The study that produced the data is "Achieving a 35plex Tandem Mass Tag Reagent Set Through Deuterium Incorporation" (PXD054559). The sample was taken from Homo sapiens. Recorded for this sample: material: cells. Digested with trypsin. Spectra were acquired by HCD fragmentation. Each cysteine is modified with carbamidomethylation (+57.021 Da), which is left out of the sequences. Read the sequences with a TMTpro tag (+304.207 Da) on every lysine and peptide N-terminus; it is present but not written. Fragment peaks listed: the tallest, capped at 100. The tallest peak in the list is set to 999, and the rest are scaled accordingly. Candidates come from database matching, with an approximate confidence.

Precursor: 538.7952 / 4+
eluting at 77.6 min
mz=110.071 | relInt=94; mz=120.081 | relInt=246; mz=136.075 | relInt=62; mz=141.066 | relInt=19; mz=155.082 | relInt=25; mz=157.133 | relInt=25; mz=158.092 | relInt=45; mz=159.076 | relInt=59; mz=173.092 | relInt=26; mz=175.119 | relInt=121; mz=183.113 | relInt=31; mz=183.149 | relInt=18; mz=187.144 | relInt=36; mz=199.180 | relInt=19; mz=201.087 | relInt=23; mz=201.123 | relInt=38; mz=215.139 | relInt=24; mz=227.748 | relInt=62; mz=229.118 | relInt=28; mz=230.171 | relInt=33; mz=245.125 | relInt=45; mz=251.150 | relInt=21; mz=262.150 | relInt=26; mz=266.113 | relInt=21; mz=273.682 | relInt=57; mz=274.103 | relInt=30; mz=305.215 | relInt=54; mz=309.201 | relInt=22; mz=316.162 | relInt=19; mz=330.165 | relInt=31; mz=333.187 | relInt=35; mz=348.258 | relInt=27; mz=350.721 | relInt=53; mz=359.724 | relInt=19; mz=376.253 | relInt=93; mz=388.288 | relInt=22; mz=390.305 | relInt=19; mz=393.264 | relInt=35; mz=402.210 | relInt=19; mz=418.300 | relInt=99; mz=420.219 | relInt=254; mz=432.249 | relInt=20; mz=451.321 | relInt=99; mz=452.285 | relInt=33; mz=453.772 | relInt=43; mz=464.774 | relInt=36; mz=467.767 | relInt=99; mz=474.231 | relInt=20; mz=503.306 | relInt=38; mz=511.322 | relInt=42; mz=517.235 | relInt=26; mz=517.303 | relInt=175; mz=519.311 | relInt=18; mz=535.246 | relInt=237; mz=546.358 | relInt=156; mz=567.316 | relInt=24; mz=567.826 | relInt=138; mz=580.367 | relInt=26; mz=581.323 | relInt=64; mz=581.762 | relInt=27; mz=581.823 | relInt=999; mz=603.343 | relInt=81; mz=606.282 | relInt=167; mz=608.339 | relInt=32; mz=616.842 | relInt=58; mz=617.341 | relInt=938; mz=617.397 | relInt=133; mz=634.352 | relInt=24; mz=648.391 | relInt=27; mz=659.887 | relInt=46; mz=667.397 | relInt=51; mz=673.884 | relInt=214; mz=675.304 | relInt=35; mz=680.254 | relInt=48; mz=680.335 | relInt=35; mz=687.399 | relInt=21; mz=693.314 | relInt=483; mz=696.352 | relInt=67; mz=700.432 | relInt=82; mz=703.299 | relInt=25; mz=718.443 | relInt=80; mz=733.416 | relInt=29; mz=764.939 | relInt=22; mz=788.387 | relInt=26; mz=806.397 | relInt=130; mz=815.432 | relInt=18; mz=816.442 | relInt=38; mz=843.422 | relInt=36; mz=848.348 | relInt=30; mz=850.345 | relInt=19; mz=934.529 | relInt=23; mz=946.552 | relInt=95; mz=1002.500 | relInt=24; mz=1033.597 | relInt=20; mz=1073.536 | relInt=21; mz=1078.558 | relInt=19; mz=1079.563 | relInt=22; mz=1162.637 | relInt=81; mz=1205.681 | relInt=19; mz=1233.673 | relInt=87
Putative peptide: DRVTSAVEALLSADSASR (prob. 99%)
Modified residues: only the fixed ones | Molecular formula: C83[13C]7H155N25[15N]2O33 | Error: +2.8 ppm | Explained intensity: 61% | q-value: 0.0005 | Organism: Homo sapiens | Observed mass: 2151.152 Da | Residues the ladder does not order: D1-S5
Assigned peaks: 175.119 (y1), 262.150 (y2), 333.187 (y3), 420.219 (y4), 535.246 (y5), 606.282 (y6), 693.314 (y7), 806.397 (y8), 432.249 (b5 2+), 934.529 (b6), 467.767 (b6 2+), 1033.597 (b7), 517.303 (b7 2+), 1162.637 (b8), 581.823 (b8 2+), 1233.673 (b9), 617.341 (b9 2+), 673.884 (b10 2+), 158.092 (y1-NH3), 245.125 (y2-NH3), 316.162 (y3-NH3), 402.210 (y4-H2O), 517.235 (y5-H2O), 675.304 (y7-H2O), 788.387 (y8-H2O), 680.335 (y14-NH3 2+), 608.339 (b9-H2O 2+), 764.939 (b12-H2O 2+), 1205.681 (a9), 141.066 (internal SA-H2O), 159.076 (internal SA), 173.092 (internal EA-CO), 183.113 (internal VT-H2O), 201.087 (internal EA), 201.123 (internal VT), 229.118 (internal VE), 274.103 (internal SAD), 305.215 (tag ion)